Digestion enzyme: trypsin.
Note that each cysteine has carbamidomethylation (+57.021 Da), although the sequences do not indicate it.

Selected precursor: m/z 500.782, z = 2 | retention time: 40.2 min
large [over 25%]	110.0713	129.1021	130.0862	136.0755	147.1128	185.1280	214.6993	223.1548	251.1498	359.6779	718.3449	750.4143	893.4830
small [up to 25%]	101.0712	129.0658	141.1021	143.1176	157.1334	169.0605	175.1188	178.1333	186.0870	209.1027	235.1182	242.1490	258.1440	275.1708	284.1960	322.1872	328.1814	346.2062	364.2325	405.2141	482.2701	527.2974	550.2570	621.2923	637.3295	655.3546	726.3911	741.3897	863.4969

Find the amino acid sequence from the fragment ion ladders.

The precursor is at m/z 500.782, its charge is 2+, and its neutral mass is 999.549 Da.

y series | from C-terminus | start H2O + H+ (19.018):
y1 147.1128: +128.0950 = K
y2 275.1708: +128.0580 = Q
y3 346.2062: +71.0354 = A
y5 637.3295: +291.1233 = possibly Q + Y
y6 750.4143: +113.0848 = L/I
y7 863.4969: +113.0826 = L/I
Delta mass, final y ion to intact peptide (MH+): 137.06 = H

Reading the b ions from the N-terminus, with a proton (1.007) as the start:
b2 251.1498: +250.1425 = possibly H + L/I
b3 364.2325: +113.0827 = L/I
b4 527.2974: +163.0649 = Y
b5 655.3546: +128.0572 = Q
b6 726.3911: +71.0365 = A
Gap from the last b ion to MH+ - H2O: 256.16 = possibly K + Q

It matches HLLYQAQK, which is 999.550 Da by calculation. The mass differences alone cannot distinguish L from I.

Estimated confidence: confident
Peak labels:
110.0713	imm(H)
223.1548	a2
251.1498	b2
129.1021	y1-H2O
750.4143	y6
147.1128	y1
136.0755	imm(Y)
130.0862	y1-NH3
258.1440	y2-NH3
101.0712	imm(Q)
364.2325	b3
527.2974	b4
726.3911	b6
637.3295	y5
863.4969	y7
655.3546	b5
328.1814	b5 2+
405.2141	int(LYQ)
346.2062	y3
275.1708	y2